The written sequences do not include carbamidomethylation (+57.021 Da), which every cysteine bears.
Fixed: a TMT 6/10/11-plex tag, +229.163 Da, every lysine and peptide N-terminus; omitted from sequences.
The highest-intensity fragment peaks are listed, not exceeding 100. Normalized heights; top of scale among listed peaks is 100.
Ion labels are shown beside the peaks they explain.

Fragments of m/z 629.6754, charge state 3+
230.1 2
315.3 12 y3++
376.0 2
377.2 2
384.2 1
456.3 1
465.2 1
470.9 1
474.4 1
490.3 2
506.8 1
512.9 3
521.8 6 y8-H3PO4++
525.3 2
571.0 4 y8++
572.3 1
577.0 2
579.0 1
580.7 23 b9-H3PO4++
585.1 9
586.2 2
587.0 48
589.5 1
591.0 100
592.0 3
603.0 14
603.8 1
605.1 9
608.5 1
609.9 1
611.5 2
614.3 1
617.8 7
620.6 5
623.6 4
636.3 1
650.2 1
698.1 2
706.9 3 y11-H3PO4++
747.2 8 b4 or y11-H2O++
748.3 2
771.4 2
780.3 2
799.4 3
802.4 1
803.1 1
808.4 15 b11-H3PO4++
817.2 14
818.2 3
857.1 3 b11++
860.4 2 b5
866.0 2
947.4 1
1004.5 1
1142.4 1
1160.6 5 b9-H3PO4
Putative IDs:
  FIQELSGSS[Phospho]PKR	probable, 85%
  FIQELSGS[Phospho]SPKR	outside chance, 10%
Formula: C75[13C]8H138N19[15N]2O26P
Calculated mass: 1886.0069 Da
Precursor mass error: -1.3 ppm
Backbone bonds with an ion: 4 of 11
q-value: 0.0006
From protein: Transcription factor AP-4 (TFAP4, Q01664)
Position in protein: 116-127
Protein's organism: Homo sapiens
Residues the ladder does not order: F1-E4, S6-S9, P10-K11

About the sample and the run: The sample was sourced from Homo sapiens. The study examines how short (3 h) amino acid withdrawal remodels the phosphoproteome of cytosolic and nuclear fractions of HEK293T cells. Fractionated samples from fed and starved cells were combined by TMT labelling, enriched for phosphopeptides and split into high-pH fractions. Conditions of this sample: strain: HEK293T; material: cells; extract: phosphopeptide enrichment (Fe-NTA); fraction: 1. Proteolysis was carried out with trypsin. Spectra were acquired by CID fragmentation; the instrument was Orbitrap Fusion Lumos. Fragments were measured at unit resolution, so match them within 0.5 m/z.